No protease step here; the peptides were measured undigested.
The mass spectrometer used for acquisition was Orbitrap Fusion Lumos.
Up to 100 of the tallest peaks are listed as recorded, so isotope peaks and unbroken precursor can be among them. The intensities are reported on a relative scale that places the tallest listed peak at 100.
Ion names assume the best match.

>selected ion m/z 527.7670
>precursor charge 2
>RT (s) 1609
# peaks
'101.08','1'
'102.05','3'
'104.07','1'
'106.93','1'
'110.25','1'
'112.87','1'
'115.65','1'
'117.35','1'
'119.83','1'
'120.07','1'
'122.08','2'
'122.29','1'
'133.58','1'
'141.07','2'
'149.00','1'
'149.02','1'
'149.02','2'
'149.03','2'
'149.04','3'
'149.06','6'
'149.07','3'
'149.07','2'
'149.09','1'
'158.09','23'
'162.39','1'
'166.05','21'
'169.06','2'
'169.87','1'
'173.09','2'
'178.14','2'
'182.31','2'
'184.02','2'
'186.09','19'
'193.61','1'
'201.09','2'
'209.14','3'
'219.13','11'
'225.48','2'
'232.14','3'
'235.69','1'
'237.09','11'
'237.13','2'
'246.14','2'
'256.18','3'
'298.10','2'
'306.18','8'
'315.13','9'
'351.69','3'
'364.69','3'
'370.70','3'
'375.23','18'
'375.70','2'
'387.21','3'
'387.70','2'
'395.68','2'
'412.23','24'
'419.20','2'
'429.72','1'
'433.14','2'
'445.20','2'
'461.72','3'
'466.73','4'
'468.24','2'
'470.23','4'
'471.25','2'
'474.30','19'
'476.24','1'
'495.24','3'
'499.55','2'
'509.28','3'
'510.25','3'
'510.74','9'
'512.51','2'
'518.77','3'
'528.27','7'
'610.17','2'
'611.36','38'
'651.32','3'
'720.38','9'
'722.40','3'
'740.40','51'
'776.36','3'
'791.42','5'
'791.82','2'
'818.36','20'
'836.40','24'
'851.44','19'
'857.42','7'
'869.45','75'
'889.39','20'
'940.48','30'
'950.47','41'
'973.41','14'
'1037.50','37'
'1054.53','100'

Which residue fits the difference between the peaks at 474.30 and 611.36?
Spacing 137.06 -> histidine (H), residue mass 137.06.

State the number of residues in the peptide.
A total of 9 residues.

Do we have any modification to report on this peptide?
No modification to report.

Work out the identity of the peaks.
102.05 [y1-H2O] | 120.07 [y1] | 158.09 [a2] | 169.06 [b2-NH3] | 173.09 [internal AE-CO] | 186.09 [b2] | 201.09 [internal AE] | 209.14 [internal HV-CO] | 219.13 [y2] | 237.13 [internal HV] | 256.18 [internal VR] | 298.10 [b3-NH3] | 306.18 [y5++] | 315.13 [b3] | 370.70 [y6++] | 375.23 [y3] | 468.24 [b8++] | 474.30 [y4] | 518.77 [parent-H2O++] | 611.36 [y5] | 722.40 [y6-H2O] | 740.40 [y6] | 836.40 [b7] | 851.44 [y7-H2O] | 869.45 [y7] | 940.48 [y8] | 1054.53 [parent]

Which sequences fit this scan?
- NAEEHVRVT | 0.99

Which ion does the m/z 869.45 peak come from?
The annotation at m/z 869.45 is y7, which stands for the last 7 residues (EEHVRVT), charge 1+.

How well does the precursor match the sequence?
The m/z should be 527.7674 in theory, so the error is -0.8 ppm.

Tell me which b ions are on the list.
b2, b3, b7 and b8.

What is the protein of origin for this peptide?
Lysosome-associated membrane glycoprotein 1 (LAMP1, P11279), residues 339 to 347.